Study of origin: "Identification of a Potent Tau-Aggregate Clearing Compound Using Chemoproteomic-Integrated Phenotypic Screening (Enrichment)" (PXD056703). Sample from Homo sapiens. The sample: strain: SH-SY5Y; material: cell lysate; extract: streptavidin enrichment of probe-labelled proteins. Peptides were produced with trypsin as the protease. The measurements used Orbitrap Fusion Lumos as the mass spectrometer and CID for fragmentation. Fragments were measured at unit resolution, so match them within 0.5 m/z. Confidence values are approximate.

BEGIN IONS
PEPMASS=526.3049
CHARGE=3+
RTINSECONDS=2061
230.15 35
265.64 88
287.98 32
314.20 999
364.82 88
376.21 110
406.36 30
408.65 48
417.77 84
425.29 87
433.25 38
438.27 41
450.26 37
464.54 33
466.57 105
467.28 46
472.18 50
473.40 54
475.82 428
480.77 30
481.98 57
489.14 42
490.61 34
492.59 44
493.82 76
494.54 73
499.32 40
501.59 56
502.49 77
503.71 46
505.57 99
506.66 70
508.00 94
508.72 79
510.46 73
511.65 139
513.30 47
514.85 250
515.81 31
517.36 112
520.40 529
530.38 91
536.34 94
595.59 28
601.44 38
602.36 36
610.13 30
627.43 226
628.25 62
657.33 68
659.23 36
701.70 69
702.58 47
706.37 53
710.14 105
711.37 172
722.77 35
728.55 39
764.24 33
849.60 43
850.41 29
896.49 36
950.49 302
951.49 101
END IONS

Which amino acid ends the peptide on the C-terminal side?
K, lysine.

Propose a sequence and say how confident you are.
RPAGPELQTPPGK(tmt)
Match confidence: 0.99

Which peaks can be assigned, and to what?
y4 2+ 314.20, prec-H2O 3+ 520.40, b9 2+ 475.82, b9 950.49, y4 627.43, y12 2+ or y5-NH3 711.37, y1 376.21, b9 isotope 951.49, y3 530.38, y3 2+ 265.64, y5 2+ 364.82, b8 2+ 425.29, y4 isotope 628.25, b8 849.60, y5 728.55, y2 433.25, b12 2+ 601.44, b8 isotope 850.41

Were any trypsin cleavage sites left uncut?
No missed cleavages.